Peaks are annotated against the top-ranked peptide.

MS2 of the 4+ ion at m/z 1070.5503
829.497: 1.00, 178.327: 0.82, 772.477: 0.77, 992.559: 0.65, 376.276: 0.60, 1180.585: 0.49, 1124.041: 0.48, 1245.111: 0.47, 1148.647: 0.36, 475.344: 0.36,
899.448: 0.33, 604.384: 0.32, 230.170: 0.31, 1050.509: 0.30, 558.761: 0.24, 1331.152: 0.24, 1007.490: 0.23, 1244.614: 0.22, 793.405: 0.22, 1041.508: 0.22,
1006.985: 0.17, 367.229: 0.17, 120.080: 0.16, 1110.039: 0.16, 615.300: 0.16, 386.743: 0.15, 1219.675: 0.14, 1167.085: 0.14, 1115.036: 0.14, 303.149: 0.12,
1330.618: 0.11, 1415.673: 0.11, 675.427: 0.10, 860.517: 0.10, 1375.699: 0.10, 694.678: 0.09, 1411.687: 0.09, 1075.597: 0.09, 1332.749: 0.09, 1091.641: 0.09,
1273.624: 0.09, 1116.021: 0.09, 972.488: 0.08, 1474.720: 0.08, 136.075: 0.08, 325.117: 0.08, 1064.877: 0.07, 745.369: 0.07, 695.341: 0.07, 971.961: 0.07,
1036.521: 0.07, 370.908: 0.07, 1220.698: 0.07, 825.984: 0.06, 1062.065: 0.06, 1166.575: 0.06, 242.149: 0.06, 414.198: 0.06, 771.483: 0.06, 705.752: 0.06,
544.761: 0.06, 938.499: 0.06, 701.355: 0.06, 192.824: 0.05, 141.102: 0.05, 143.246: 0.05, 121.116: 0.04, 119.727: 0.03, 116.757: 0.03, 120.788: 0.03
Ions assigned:
- Imm-F, 120.080
- Imm-Y, 136.075
- whole tag, 230.170
- internal LQ, 242.149
- b1, 367.229
- y1, 376.276
- y5^2, 386.743
- internal LQGD, 414.198
- y2, 475.344
- b7^2, 558.761
- y3, 604.384
- b8^2, 615.300
- y4, 675.427
- b4, 745.369
- y5, 772.477
- b11^2, 793.405
- y6, 829.497
- b13^2, 899.448
- y7, 992.559
- b16^2, 1006.985
- b16^2 M+1, 1007.490
- b17-18^2, 1041.508
- b17^2, 1050.509
- y8, 1091.641
- b18-18^2, 1115.036
- b18^2, 1124.041
- y9, 1148.647
- b19^2, 1180.585
- y10, 1219.675
- b20^2, 1244.614
- b20^2 M+1, 1245.111
- b22^2, 1330.618
- y11, 1332.749
- b10-18, 1411.687
- b24-18^2, 1415.673
Sequences that fit: {"[+229.1629]-HFAC[+57.0215]EQNLLSRPDGSASFLQGDTSVLAGVYGPAEVK[+229.1629]": "99%"}
Monoisotopic mass: 4278.1785 Da | Precursor error: -1.5 ppm | Intensity explained: 73% | Protein: Exosome complex component RRP46 (EXOSC5, Q9NQT4) | Protein's organism: Homo sapiens | Precursor neutral mass: 4278.172 Da

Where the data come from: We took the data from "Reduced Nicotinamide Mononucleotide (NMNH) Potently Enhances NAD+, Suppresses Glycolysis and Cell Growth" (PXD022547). Biological source: Homo sapiens. Sample details: material: cultured cells. Digestion: trypsin. MS2 spectra: HCD, acquired on Orbitrap Fusion Lumos.